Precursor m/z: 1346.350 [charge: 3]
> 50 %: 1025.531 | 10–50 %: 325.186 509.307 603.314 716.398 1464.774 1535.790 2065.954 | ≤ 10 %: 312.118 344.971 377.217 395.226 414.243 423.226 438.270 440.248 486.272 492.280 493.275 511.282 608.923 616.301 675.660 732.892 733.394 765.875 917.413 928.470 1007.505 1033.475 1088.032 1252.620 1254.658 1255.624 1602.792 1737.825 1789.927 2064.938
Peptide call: AQEPAFLGLAFRGEDGEFEPLNIAPLTQPPDLPEVMK (0.90)
Formula: C184H282N44O56S | Calculated mass: 4036.0292 Da | Intensity explained: 74% | Backbone bonds with an ion: 10 of 36 | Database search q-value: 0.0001 | From protein: Elongin-B (TRIADDRAFT_59247, B3S597) | Residues whose order the peaks leave open: A1-D15, G16-E19, P20-I23, P25-L26, T27-Q28, P30-D31, P33-E34, V35-K37
Assigned peaks: [(377.217, "y3"), (603.314, "y5"), (716.398, "y6"), (928.470, "y8"), (1025.531, "y9"), (1254.658, "y11"), (1464.774, "y13"), (732.892, "y13++"), (1535.790, "y14"), (1602.792, "b15"), (2064.938, "b19"), (1007.505, "y9-H2O"), (312.118, "b3-NH3"), (325.186, "internal-PLN"), (438.270, "internal-PLNI"), (440.248, "internal-PLTQ"), (486.272, "internal-PAFLG"), (509.307, "internal-PLNIA"), (733.394, "y13++ iso1")]

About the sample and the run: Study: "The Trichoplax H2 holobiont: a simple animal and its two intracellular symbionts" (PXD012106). Species of origin: Trichoplax sp. H2. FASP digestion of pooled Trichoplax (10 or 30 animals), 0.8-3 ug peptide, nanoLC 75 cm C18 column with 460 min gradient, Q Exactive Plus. enzyme=trypsin. Acquired with HCD fragmentation.